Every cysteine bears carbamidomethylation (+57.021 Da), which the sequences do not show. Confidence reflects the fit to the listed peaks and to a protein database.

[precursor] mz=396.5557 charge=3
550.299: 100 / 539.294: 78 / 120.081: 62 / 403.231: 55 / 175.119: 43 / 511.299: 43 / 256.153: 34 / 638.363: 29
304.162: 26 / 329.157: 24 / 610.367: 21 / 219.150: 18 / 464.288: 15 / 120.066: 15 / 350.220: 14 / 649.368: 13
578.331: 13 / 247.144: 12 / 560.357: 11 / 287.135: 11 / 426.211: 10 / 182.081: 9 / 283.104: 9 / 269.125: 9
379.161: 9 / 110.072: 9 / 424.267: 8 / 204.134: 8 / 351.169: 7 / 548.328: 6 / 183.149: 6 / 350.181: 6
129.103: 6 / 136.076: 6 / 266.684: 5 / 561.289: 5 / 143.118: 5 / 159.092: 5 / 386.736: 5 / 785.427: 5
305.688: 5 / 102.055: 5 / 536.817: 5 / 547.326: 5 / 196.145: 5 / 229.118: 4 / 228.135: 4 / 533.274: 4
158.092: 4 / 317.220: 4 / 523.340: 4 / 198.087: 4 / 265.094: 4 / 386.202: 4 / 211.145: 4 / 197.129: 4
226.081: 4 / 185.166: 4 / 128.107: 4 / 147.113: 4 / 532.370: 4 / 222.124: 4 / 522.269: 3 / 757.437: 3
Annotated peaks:
- immonium E, 102.06
- immonium F, 120.08
- y1-NH3+, 158.09
- y1+, 175.12
- internal PI-CO, 183.15
- internal PI, 211.15
- internal VF-CO, 219.15
- internal VE, 229.12
- internal VF, 247.14
- y2-NH3+, 287.14
- y2+, 304.16
- b3+, 329.16
- y3-NH3+, 386.20
- y3+, 403.23
- internal GRPI, 424.27
- b4+, 426.21
- a5+, 511.30
- b5-NH3+, 522.27
- y4-NH3+, 533.27
- y9++, 536.82
- b5+, 539.29
- y4+, 550.30
- a6+, 610.37
- b6+, 638.36
- y5+, 649.37
- a7+, 757.44
- b7+, 785.43
Call: DGRPIVFVER
Reliability: confident, 99%
Runners-up: none
Modifications: none; Molecular formula: C53H86N16O15; Calculated monoisotopic mass: 1186.6459 Da; Share of listed intensity explained: 69%; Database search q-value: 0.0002; Protein match: Penicillin-binding protein activator LpoB (VC_1894, Q9KQV4); Protein positions: 65-74

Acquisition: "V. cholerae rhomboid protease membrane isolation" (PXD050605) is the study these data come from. Sample from Vibrio cholerae O1 biovar El Tor str. N16961. Experimental condition: strain: N16961; material: membrane fraction; fraction: gel band 10. The enzyme used for digestion was trypsin. Spectra were acquired on Orbitrap Fusion Lumos.